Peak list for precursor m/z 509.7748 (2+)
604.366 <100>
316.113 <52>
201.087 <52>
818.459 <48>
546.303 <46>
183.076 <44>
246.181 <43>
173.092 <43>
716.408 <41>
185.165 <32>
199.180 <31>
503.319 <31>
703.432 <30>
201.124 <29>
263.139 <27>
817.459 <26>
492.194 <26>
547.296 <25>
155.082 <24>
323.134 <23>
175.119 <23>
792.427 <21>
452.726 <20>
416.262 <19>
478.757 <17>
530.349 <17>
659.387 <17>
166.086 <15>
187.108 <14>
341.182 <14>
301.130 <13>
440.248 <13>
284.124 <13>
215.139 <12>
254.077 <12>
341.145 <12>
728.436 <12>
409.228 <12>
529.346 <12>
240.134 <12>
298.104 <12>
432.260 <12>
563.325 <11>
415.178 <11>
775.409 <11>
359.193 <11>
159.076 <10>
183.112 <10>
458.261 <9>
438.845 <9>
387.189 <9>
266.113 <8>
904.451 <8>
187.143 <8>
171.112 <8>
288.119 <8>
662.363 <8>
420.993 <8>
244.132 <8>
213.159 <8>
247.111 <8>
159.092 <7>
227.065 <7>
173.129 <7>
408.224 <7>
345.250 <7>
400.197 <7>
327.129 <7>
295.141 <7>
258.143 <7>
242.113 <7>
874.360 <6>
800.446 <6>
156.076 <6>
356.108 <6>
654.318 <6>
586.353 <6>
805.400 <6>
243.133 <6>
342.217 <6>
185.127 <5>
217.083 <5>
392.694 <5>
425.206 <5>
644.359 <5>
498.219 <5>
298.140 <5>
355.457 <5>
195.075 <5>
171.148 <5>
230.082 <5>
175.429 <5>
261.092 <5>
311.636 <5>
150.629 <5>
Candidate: [Formyl]-TADVTGTVVK
Conf.: strong, 85%
Other contenders: none close
Mods: formylation on the N-terminus; Molecular formula: C43H75N11O17; Monoisotopic mass: 1017.5342 Da; Explained intensity: 37%; Bond coverage: 6 of 9; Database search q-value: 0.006; Protein: Elongation factor Tu (tufA, O66429); Residues: 345-354; Organism: Aquifex aeolicus; Precursor neutral mass: 1017.535 Da
Annotated peaks: 604.37 y6; 316.11 b3; 201.09 b2; 818.46 y8; 183.08 b2-H2O; 246.18 y2; 173.09 a2; 503.32 y5; 703.43 y7; 240.13 VTG-H2O internal; 298.10 b3-H2O; 415.18 b4; 359.19 VTGT internal; 387.19 a4; 288.12 a3; 345.25 y3; 258.14 VTG internal; 800.45 y8-H2O; 586.35 y6-H2O; 498.22 b5-H2O

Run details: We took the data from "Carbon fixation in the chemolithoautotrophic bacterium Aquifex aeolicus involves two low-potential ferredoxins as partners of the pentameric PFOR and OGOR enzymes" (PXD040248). Species: Aquifex aeolicus. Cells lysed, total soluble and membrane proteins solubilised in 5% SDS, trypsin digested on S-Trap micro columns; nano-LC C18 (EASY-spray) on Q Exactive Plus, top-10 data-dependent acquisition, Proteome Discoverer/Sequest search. The sample: strain: VF5; material: cells; medium: SME mineral medium with thiosulfate under H2/CO2; time: late exponential phase; extract: total protein extract (5% SDS), S-Trap digestion. Proteins were cut into peptides with trypsin. For these spectra the fragmentation method was HCD.